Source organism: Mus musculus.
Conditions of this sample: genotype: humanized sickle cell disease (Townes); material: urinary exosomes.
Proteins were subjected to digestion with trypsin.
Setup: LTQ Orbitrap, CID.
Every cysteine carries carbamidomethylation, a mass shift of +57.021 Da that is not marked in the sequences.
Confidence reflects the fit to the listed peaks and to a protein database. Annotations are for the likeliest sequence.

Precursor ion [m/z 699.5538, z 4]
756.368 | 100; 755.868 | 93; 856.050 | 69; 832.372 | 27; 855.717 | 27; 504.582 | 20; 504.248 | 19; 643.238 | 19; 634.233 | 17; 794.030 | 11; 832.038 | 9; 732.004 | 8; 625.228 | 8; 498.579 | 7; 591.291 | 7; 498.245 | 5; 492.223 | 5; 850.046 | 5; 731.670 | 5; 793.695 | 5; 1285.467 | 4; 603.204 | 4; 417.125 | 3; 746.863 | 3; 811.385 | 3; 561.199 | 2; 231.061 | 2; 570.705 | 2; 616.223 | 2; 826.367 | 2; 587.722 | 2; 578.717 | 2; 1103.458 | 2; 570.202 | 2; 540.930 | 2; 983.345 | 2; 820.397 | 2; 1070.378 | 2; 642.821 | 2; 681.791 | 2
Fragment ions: {"231.061": "b2", "417.125": "b4", "492.223": "y4", "504.248": "y13 3+", "504.582": "y13 3+ iso1", "570.202": "b11-H2O 2+", "570.705": "b11-H2O 2+ iso1", "591.291": "y5", "603.204": "b5", "634.233": "b12-H2O 2+", "642.821": "y11 2+", "643.238": "b12 2+", "731.670": "y20 3+", "732.004": "y20 3+ iso1", "746.863": "y13-H2O 2+", "755.868": "y13 2+", "756.368": "y13 2+ iso1", "793.695": "y21 3+", "794.030": "y21 3+ iso1", "811.385": "y14-NH3 2+", "832.038": "y22 3+", "855.717": "y23 3+", "856.050": "y23 3+ iso1", "983.345": "b9", "1070.378": "b10", "1285.467": "b12"}
Matches:
* DDADWAHGDSSQPEQVDHTLVGQCK | fairly confident
PTMs: only the fixed ones | Elemental formula: C115H171N35O45S | Calculated monoisotopic mass: 2794.1889 Da | Precursor mass error: -1.0 ppm | Intensity explained: 86% | Cleavages seen: 10 of 24 | Protein match: Meprin A subunit alpha (Mep1a, P28825) | Measured neutral mass: 2794.186 Da | Stretches of unproven order: A6-D9, S11-Q12, P13-E14, Q15-L20, G22-K25